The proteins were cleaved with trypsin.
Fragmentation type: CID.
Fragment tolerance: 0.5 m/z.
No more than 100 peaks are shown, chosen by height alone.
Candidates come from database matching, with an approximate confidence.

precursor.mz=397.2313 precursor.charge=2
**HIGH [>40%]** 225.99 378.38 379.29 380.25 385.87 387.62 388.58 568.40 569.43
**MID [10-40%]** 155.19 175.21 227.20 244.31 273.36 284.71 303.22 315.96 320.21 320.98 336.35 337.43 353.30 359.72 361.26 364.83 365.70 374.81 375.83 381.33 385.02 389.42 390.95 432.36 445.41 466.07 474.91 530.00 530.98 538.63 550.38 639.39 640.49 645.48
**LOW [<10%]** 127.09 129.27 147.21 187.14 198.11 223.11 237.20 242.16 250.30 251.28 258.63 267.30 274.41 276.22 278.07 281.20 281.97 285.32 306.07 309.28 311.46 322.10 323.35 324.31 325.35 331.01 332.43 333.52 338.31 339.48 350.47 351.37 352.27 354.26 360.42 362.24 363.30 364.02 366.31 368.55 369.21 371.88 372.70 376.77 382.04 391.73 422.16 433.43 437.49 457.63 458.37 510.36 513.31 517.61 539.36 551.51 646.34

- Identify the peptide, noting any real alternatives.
  GPAPVQPK (prob. 0.95)

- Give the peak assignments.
  127.09 [a2], 147.21 [y1], 155.19 [b2], 198.11 [a3], 225.99 [b3], 244.31 [y2], 388.58 [precursor-18(2+)], 550.38 [b6], 551.51 [b6 iso1], 568.40 [y5], 639.39 [y6]

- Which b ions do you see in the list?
  b2, b3 and b6.

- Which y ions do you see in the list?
  y1, y2, y5 and y6.

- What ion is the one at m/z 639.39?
  m/z 639.39 represents y6, namely the last 6 residues (APVQPK), charge 1+.